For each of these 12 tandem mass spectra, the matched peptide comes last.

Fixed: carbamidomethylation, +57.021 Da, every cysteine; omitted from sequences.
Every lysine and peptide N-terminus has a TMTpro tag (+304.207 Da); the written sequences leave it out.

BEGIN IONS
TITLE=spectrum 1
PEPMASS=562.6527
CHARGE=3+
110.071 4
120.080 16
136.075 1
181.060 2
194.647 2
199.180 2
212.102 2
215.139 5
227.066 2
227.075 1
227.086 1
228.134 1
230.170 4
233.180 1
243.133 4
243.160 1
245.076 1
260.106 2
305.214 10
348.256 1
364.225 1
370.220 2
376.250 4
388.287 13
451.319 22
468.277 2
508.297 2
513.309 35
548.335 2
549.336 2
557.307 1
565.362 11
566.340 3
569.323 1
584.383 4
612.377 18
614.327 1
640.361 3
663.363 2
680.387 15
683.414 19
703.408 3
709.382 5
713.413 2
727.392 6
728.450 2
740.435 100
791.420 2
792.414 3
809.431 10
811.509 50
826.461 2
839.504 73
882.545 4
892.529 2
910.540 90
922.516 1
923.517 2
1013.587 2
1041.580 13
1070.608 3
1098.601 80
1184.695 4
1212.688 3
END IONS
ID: YTASVFFDK [90%]
Modifications: only the fixed ones | Theoretical neutral mass: 1684.9322 Da | Intensity explained: 11% | Stretches of unproven order: none
Matched peaks: immonium F = 120.08, immonium Y = 136.08, intact tag = 305.21, y(1) = 451.32, b(1) = 468.28, y(2)-H2O = 548.34, y(2) = 566.34, b(2) = 569.32, b(3) = 640.36, b(4)-H2O = 709.38, y(3) = 713.41, b(4) = 727.39, b(5) = 826.46

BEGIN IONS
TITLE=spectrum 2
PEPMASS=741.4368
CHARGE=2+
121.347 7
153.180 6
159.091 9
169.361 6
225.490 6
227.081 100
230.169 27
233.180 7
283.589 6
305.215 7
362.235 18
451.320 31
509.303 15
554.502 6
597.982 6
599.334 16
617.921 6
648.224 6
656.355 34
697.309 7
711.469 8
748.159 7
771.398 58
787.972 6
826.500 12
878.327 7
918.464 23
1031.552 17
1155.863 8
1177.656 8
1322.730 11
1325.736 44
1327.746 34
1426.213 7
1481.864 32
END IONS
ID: GFFDFIK [99%]
Modifications: only the fixed ones | Theoretical neutral mass: 1480.8575 Da | Intensity explained: 36% | Stretches of unproven order: none
Matched peaks: intact tag = 305.22, b(1) = 362.24, y(1) = 451.32, b(2) = 509.30, y(3) = 711.47, b(4) = 771.40, y(4) = 826.50, b(5) = 918.46, b(6) = 1031.55, precursor = 1481.86

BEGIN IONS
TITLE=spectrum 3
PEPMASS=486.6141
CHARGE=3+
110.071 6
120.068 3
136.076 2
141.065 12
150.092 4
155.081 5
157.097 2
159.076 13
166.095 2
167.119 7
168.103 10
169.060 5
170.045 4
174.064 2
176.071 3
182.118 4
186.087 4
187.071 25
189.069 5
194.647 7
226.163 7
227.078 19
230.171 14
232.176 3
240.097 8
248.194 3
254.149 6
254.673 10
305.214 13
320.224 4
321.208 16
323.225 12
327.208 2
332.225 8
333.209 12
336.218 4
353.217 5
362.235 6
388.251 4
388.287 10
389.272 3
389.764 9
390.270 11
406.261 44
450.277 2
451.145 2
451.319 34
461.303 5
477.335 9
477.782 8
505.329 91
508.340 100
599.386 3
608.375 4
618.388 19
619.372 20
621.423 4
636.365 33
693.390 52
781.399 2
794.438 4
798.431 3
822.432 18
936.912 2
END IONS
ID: TVMGEQGK [99%]
Modifications: only the fixed ones | Theoretical neutral mass: 1456.8205 Da | Intensity explained: 66% | Stretches of unproven order: none
Matched peaks: GE-CO internal = 159.08, GE-H2O internal = 169.06, QG internal = 186.09, GE internal = 187.07, MG internal = 189.07, y(1)++ = 226.16, y(2)++ = 254.67, intact tag = 305.21, b(1) = 406.26, y(1) = 451.32, a(2) = 477.34, b(2) = 505.33, y(2) = 508.34, a(3) = 608.38, y(3)-H2O = 618.39, y(3)-NH3 = 619.37, b(3) = 636.37, b(4) = 693.39, a(5) = 794.44, b(5) = 822.43

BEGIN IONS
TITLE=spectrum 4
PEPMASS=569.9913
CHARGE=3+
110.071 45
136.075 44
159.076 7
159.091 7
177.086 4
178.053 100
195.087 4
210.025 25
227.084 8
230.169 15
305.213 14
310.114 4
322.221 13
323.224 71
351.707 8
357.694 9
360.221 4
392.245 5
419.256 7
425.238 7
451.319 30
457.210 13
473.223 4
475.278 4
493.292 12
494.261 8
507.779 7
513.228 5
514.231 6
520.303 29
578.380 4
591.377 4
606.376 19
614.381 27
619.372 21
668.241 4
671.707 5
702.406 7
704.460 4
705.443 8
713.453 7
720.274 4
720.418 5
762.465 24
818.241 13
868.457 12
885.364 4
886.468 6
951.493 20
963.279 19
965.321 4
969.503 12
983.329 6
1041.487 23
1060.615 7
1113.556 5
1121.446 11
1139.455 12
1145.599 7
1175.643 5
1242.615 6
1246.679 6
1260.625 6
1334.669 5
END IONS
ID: NTVTQM(ox)VYK [99%]
Modifications: oxidation on M6 | Theoretical neutral mass: 1706.9522 Da | Intensity explained: 23% | Stretches of unproven order: Q5-M6
Matched peaks: immonium Y = 136.08, intact tag = 305.21, b(1) = 419.26, y(1) = 451.32, b(2) = 520.30, a(3) = 591.38, y(2) = 614.38, b(3) = 619.37, b(4)-H2O = 702.41, y(3) = 713.45, b(4) = 720.42

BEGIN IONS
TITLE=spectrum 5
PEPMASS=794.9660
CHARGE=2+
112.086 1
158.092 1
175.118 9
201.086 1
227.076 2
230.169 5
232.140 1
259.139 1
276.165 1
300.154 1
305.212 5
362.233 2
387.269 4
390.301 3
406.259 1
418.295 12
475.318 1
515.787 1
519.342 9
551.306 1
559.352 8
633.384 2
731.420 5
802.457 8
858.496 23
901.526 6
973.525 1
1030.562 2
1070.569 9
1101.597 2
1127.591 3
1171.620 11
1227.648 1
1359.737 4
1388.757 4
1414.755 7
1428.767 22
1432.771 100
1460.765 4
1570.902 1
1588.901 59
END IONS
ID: LTPDAVEALVTR [99%]
Modifications: only the fixed ones | Theoretical neutral mass: 1587.9157 Da | Intensity explained: 51% | Stretches of unproven order: L9-V10
Matched peaks: immonium R-NH3 = 112.09, y(1)-NH3 = 158.09, y(1) = 175.12, y(2)-NH3 = 259.14, y(2) = 276.17, AVE internal = 300.15, intact tag = 305.21, a(1) = 390.30, b(1) = 418.30, b(2) = 519.34, y(5) = 559.35, b(4) = 731.42, b(5) = 802.46, y(8) = 858.50, b(6) = 901.53, y(9) = 973.53, b(7) = 1030.56, y(10) = 1070.57, b(8) = 1101.60, y(11) = 1171.62, precursor = 1588.90

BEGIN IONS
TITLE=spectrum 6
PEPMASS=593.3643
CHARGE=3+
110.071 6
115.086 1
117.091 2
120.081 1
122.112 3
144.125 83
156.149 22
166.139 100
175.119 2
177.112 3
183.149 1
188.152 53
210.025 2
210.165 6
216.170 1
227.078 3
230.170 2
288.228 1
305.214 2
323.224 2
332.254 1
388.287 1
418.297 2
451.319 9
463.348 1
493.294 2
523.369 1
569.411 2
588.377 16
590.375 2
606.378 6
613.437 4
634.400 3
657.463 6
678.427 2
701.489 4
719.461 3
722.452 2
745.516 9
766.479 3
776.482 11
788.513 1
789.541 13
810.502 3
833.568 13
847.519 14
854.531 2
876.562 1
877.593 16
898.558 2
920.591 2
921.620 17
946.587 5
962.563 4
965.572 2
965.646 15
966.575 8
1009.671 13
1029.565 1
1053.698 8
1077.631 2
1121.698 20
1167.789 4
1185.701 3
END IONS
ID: STLIGAVMIHK [90%]
Modifications: only the fixed ones | Theoretical neutral mass: 1777.0781 Da | Intensity explained: 13% | Stretches of unproven order: S1-T2
Matched peaks: immonium H = 110.07, intact tag = 305.21, y(1) = 451.32, b(2) = 493.29, y(2) = 588.38, b(3) = 606.38, b(4) = 719.46, b(5) = 776.48, b(6) = 847.52, b(7) = 946.59, b(8) = 1077.63

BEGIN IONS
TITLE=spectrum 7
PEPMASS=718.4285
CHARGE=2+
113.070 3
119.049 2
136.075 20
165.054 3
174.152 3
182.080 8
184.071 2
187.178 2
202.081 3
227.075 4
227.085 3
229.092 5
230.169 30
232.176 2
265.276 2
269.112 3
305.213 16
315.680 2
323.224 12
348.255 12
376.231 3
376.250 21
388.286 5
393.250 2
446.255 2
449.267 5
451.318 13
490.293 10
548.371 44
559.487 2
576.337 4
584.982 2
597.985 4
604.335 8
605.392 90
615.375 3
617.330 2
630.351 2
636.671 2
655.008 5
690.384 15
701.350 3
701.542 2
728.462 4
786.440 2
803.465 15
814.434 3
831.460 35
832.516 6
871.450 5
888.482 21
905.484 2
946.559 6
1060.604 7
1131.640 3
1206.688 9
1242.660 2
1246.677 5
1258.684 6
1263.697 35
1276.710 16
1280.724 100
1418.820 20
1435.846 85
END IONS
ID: ANNNIGPK [99%]
Modifications: only the fixed ones | Theoretical neutral mass: 1434.8440 Da | Intensity explained: 53% | Stretches of unproven order: N4-I5
Matched peaks: intact tag = 305.21, a(1) = 348.26, b(1) = 376.25, y(1) = 451.32, b(2) = 490.29, y(2) = 548.37, a(3) = 576.34, b(3) = 604.34, y(3) = 605.39, b(4)-NH3 = 701.35, a(5) = 803.47, b(5)-NH3 = 814.43, b(5) = 831.46, y(5) = 832.52, b(6)-NH3 = 871.45, b(6) = 888.48, y(6) = 946.56, y(7) = 1060.60, precursor = 1435.85

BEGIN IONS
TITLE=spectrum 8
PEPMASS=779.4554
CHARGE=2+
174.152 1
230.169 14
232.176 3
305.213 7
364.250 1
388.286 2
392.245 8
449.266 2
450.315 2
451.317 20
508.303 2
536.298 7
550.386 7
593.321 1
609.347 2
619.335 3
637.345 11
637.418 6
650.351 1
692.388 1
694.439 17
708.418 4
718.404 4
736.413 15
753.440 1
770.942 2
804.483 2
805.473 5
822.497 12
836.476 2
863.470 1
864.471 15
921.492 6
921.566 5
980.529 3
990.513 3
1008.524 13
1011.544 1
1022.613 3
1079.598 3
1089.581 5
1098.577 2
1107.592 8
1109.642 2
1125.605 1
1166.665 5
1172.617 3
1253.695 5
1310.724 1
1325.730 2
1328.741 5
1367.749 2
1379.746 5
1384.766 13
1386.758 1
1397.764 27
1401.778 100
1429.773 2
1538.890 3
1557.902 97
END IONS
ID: SGSTVQGSVK [99%]
Modifications: only the fixed ones | Theoretical neutral mass: 1556.9019 Da | Intensity explained: 60% | Stretches of unproven order: none
Matched peaks: intact tag = 305.21, a(1) = 364.25, b(1) = 392.25, b(2) = 449.27, y(1) = 451.32, a(3) = 508.30, b(3) = 536.30, y(2) = 550.39, a(4) = 609.35, b(4)-H2O = 619.34, b(4) = 637.35, y(3) = 637.42, y(4) = 694.44, a(5) = 708.42, b(5)-H2O = 718.40, b(5) = 736.41, precursor-NH3++ = 770.94, y(5)-H2O = 804.48, y(5)-NH3 = 805.47, y(5) = 822.50, a(6) = 836.48, b(6) = 864.47, b(7) = 921.49, y(6) = 921.57, a(8) = 980.53, b(8)-H2O = 990.51, b(8) = 1008.52, y(7) = 1022.61, a(9) = 1079.60, b(9)-H2O = 1089.58, b(9) = 1107.59, y(8) = 1109.64, y(9) = 1166.67, precursor = 1557.90

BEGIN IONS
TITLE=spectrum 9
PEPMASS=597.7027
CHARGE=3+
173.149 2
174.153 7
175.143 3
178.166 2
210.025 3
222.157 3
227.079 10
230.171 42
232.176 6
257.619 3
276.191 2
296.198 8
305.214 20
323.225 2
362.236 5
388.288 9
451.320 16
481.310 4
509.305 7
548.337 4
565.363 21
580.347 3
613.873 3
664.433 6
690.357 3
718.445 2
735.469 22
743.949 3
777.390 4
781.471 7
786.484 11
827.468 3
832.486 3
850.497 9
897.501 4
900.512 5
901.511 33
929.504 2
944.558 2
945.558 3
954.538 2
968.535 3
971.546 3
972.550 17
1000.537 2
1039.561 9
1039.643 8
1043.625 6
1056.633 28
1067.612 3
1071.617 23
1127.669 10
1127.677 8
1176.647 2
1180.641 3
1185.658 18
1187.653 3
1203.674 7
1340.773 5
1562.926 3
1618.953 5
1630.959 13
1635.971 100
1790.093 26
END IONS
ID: GFKDAVNK [99%]
Modifications: only the fixed ones | Theoretical neutral mass: 1790.0872 Da | Intensity explained: 27% | Stretches of unproven order: none
Matched peaks: intact tag = 305.21, b(1) = 362.24, y(1) = 451.32, a(2) = 481.31, b(2) = 509.31, y(2)-NH3 = 548.34, y(2) = 565.36, b(6)++ = 613.87, y(3) = 664.43, y(4)-NH3 = 718.45, y(4) = 735.47, y(5)-H2O = 832.49, y(5) = 850.50, b(4) = 1056.63, b(5) = 1127.67, b(7) = 1340.77

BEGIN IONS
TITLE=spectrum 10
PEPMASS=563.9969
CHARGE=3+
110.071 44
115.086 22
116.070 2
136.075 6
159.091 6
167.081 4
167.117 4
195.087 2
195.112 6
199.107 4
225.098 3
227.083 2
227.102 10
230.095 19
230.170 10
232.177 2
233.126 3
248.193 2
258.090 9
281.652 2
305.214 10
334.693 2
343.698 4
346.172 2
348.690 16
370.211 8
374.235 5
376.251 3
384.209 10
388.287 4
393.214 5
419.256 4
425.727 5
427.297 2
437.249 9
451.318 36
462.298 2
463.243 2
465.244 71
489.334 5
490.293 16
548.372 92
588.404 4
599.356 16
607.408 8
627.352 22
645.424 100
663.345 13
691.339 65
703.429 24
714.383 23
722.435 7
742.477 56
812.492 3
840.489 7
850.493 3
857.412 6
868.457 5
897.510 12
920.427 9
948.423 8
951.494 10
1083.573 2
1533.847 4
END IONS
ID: ALVDHGADGVK [99%]
Modifications: only the fixed ones | Theoretical neutral mass: 1688.9707 Da | Intensity explained: 19% | Stretches of unproven order: G9-V10
Matched peaks: immonium H = 110.07, intact tag = 305.21, b(1) = 376.25, y(1) = 451.32, b(2) = 489.33, b(3) = 588.40, y(3) = 607.41, b(4) = 703.43, y(4) = 722.44, a(5) = 812.49, b(5) = 840.49, y(6) = 850.49, b(6) = 897.51, b(8) = 1083.57

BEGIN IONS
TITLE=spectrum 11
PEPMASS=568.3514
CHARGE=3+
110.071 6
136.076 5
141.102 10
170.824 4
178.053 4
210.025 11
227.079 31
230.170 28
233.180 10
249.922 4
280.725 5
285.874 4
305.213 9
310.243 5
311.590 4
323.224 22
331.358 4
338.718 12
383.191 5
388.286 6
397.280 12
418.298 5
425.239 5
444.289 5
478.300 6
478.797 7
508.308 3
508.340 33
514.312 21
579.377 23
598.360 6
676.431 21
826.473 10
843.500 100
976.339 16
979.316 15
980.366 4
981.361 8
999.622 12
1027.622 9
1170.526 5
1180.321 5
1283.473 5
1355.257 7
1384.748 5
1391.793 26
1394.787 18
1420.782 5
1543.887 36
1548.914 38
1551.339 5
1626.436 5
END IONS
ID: RPLGDIAPAGK [98%]
Modifications: only the fixed ones | Theoretical neutral mass: 1702.0387 Da | Intensity explained: 40% | Stretches of unproven order: R1-D5, G10-K11
Matched peaks: intact tag = 305.21, y(4)++ = 338.72, PLGD internal = 383.19, b(6)++ = 478.80, y(2) = 508.34, b(7)++ = 514.31, y(3) = 579.38, b(9)++ = 598.36, y(4) = 676.43, b(5)-NH3 = 826.47, b(5) = 843.50, a(7) = 999.62, b(7) = 1027.62

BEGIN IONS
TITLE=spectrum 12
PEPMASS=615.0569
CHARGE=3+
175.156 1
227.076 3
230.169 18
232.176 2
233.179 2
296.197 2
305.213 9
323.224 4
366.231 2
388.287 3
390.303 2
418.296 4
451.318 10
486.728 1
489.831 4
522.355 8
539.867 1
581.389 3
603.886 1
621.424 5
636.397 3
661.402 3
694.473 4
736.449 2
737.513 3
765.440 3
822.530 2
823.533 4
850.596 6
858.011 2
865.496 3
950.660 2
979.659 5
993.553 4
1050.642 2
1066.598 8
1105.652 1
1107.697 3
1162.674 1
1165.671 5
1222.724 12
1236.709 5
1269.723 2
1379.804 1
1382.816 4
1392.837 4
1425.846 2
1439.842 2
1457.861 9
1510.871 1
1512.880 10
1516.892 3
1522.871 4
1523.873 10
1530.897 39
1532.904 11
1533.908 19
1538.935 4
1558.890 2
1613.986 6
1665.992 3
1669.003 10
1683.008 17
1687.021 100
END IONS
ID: LKQEDVAK [99%]
Modifications: only the fixed ones | Theoretical neutral mass: 1842.1396 Da | Intensity explained: 19% | Stretches of unproven order: none
Matched peaks: intact tag = 305.21, a(1) = 390.30, b(1) = 418.30, y(1) = 451.32, b(3)++ = 489.83, y(2) = 522.36, y(3) = 621.42, b(6)++ = 661.40, y(4) = 736.45, b(2) = 850.60, y(5) = 865.50, a(3) = 950.66, y(6) = 993.55, b(4) = 1107.70, b(5) = 1222.72, b(7) = 1392.84, y(7) = 1425.85

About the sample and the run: Proteolysis was carried out with trypsin. MS/MS acquired on Orbitrap Exploris 480. Multiply charged fragments may be listed at their singly charged m/z, since the data were charge-deconvoluted.